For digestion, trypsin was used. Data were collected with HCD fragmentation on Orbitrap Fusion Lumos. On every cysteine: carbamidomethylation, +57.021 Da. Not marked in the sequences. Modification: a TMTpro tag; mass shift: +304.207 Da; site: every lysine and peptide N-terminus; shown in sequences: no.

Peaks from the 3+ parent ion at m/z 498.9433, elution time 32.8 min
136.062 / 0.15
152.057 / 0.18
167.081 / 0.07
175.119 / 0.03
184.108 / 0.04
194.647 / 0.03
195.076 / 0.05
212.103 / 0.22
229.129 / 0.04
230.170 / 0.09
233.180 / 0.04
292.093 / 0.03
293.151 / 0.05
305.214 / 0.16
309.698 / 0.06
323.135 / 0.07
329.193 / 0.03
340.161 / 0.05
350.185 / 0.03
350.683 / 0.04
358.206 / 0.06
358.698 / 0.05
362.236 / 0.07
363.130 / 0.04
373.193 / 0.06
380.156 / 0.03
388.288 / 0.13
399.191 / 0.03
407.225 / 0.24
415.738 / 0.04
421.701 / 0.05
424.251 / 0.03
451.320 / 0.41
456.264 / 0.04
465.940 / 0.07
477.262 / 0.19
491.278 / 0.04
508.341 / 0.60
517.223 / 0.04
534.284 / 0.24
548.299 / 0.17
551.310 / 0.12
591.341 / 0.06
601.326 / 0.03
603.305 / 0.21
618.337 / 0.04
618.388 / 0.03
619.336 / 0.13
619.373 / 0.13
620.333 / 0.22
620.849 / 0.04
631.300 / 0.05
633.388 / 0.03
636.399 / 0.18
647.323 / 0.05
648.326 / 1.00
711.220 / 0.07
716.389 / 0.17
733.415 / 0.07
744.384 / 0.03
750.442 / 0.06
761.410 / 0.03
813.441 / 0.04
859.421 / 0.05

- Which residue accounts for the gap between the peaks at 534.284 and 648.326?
  Gap: 114.042 | Match: asparagine (N) | Residue mass: 114.043

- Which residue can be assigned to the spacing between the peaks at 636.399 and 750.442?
  It works out to 114.043, which fits asparagine (N) (residue mass 114.043).

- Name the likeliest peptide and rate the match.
  GDGNPNQGK (prob. 0.99)

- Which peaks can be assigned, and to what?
  m/z 184.108: int. NP-CO
m/z 212.103: int. NP
m/z 305.214: whole tag
m/z 340.161: int. PNQ
m/z 362.236: b1
m/z 415.738: y5-NH3 2+
m/z 424.251: y5 2+
m/z 451.320: y1
m/z 477.262: b2
m/z 508.341: y2
m/z 534.284: b3
m/z 618.388: y3-H2O
m/z 619.373: y3-NH3
m/z 620.333: a4
m/z 631.300: b4-NH3
m/z 636.399: y3
m/z 648.326: b4
m/z 733.415: y4-NH3
m/z 750.442: y4
m/z 859.421: b6

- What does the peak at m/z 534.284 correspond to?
  That peak, m/z 534.284, is b3: the first 3 residues (GDG), charge 1+.